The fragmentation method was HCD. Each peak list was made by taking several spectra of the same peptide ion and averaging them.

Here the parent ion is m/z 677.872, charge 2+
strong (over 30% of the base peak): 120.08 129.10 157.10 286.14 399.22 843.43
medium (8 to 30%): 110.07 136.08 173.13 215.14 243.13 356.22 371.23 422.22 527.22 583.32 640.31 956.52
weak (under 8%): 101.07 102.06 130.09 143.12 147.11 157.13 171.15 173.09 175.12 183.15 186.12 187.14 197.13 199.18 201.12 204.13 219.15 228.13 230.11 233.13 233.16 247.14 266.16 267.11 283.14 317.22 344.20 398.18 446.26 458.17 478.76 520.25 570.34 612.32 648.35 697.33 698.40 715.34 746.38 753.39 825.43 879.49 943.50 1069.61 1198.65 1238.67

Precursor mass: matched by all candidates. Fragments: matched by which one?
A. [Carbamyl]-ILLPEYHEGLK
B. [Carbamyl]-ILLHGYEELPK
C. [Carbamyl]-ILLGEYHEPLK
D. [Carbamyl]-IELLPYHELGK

[Carbamyl]-IELLPYHELGK, listed as D.

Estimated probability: 99%
Fragment ions: Imm-E at 102.06, Imm-H at 110.07, a1 at 129.10, y1-NH3 at 130.09, Imm-Y at 136.08, y1 at 147.11, b1 at 157.10, y2-H2O at 186.12, y2 at 204.13, int EL-CO at 215.14, int EL at 243.13, int HE at 267.11, b2 at 286.14, y3 at 317.22, int ELL at 356.22, a3 at 371.23, int PYH at 398.18, b3 at 399.22, y7++ at 422.22, y4 at 446.26, y8++ at 478.76, int PYHE at 527.22, y5 at 583.32, int PYHEL at 640.31, int PYHELG at 697.33, y6 at 746.38, y7-H2O at 825.43, y7 at 843.43, y8 at 956.52, y9 at 1069.61, y10 at 1198.65